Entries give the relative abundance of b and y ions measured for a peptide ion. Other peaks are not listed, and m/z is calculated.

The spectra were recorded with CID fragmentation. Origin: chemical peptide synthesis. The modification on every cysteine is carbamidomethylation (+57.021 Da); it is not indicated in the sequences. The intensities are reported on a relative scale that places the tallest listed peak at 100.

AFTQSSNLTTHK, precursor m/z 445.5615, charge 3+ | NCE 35
  147.113 : 1 "y1"
  193.113 : 1 "y3²⁺"
  219.113 : 10 "b2"
  243.637 : 1 "y4²⁺"
  284.172 : 1 "y2"
  300.179 : 3 "y5²⁺"
  320.160 : 1 "b3"
  357.201 : 3 "y6²⁺"
  385.219 : 3 "y3"
  400.717 : 2 "y7²⁺"
  444.233 : 1 "y8²⁺"
  486.267 : 8 "y4"
  508.262 : 5 "y9²⁺"
  535.251 : 1 "b5"
  558.786 : 100 "y10²⁺"
  594.786 : 3 "b11²⁺"
  599.351 : 9 "y5"
  622.283 : 1 "b6"
  632.320 : 5 "y11²⁺"
  713.394 : 1 "y6"
  736.326 : 1 "b7"
  800.426 : 1 "y7"
  849.410 : 1 "b8"
  887.458 : 1 "y8"
  1015.517 : 1 "y9"
  1051.505 : 1 "b10"

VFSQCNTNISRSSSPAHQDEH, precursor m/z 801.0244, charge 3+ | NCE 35
  247.144 : 11 "b2"
  285.119 : 17 "y2"
  333.136 : 5 "y5²⁺"
  334.176 : 8 "b3"
  368.654 : 1 "y6²⁺"
  400.146 : 7 "y3"
  417.180 : 18 "y7²⁺"
  460.696 : 10 "y8²⁺"
  462.235 : 7 "b4"
  504.212 : 3 "y9²⁺"
  528.205 : 9 "y4"
  547.729 : 3 "y10²⁺"
  622.265 : 5 "b5"
  625.779 : 16 "y11²⁺"
  654.312 : 11 "b11²⁺"
  665.264 : 18 "y5"
  669.295 : 41 "y12²⁺"
  697.828 : 10 "b12²⁺"
  725.837 : 26 "y13²⁺"
  736.301 : 13 "y6"
  736.308 : 13 "b6"
  782.859 : 35 "y14²⁺"
  784.860 : 23 "b14²⁺"
  833.354 : 100 "y7"
  833.382 : 100 "y15²⁺"
  833.386 : 100 "b15²⁺"
  837.356 : 4 "b7"
  890.404 : 67 "y16²⁺"
  920.386 : 31 "y8"
  937.434 : 30 "b17²⁺"
  951.399 : 3 "b8"
  1001.463 : 22 "b18²⁺"
  1007.418 : 8 "y9"
  1064.483 : 13 "b9"
  1094.450 : 16 "y10"
  1307.616 : 2 "b11"
  1337.583 : 2 "y12"
  1394.648 : 1 "b12"
  1450.667 : 1 "y13"
  1481.680 : 5 "b13"
  1568.712 : 8 "b14"

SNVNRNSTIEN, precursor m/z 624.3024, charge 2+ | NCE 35
  202.082 : 4 "b2"
  262.103 : 13 "y2"
  301.151 : 3 "b3"
  375.187 : 8 "y3"
  386.688 : 1 "b7²⁺"
  415.194 : 1 "b4"
  437.212 : 2 "b8²⁺"
  474.231 : 1 "y8²⁺"
  476.235 : 9 "y4"
  493.754 : 16 "b9²⁺"
  523.765 : 4 "y9²⁺"
  558.276 : 100 "b10²⁺"
  563.267 : 3 "y5"
  571.295 : 9 "b5"
  580.786 : 2 "y10²⁺"
  677.310 : 2 "y6"
  685.338 : 6 "b6"
  772.370 : 7 "b7"
  833.411 : 5 "y7"
  873.417 : 16 "b8"
  947.454 : 5 "y8"
  986.501 : 59 "b9"
  1046.522 : 2 "y9"
  1115.544 : 5 "b10"

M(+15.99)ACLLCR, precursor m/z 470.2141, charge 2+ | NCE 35
  175.119 : 25 "y1"
  219.080 : 22 "b2"
  281.163 : 1 "y4²⁺"
  335.150 : 55 "y2"
  361.178 : 20 "y5²⁺"
  379.110 : 38 "b3"
  396.696 : 1 "y6²⁺"
  448.234 : 59 "y3"
  492.194 : 16 "b4"
  561.318 : 52 "y4"
  605.279 : 20 "b5"
  721.348 : 100 "y5"
  765.309 : 11 "b6"
  792.385 : 10 "y6"

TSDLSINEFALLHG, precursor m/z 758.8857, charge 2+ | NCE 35
  213.098 : 2 "y2"
  304.114 : 18 "b3"
  326.182 : 8 "y3"
  417.198 : 13 "b4"
  439.266 : 29 "y4"
  504.230 : 9 "b5"
  507.274 : 1 "y9²⁺"
  510.303 : 24 "y5"
  550.790 : 2 "y10²⁺"
  607.332 : 2 "y11²⁺"
  617.314 : 9 "b6"
  657.372 : 34 "y6"
  664.846 : 7 "y12²⁺"
  708.362 : 3 "y13²⁺"
  721.370 : 15 "b13²⁺"
  731.357 : 10 "b7"
  786.414 : 18 "y7"
  860.400 : 9 "b8"
  900.457 : 100 "y8"
  1007.468 : 8 "b9"
  1013.541 : 49 "y9"
  1078.505 : 14 "b10"
  1100.573 : 94 "y10"
  1191.589 : 5 "b11"
  1213.658 : 12 "y11"
  1304.673 : 9 "b12"
  1328.684 : 9 "y12"
  1415.717 : 1 "y13"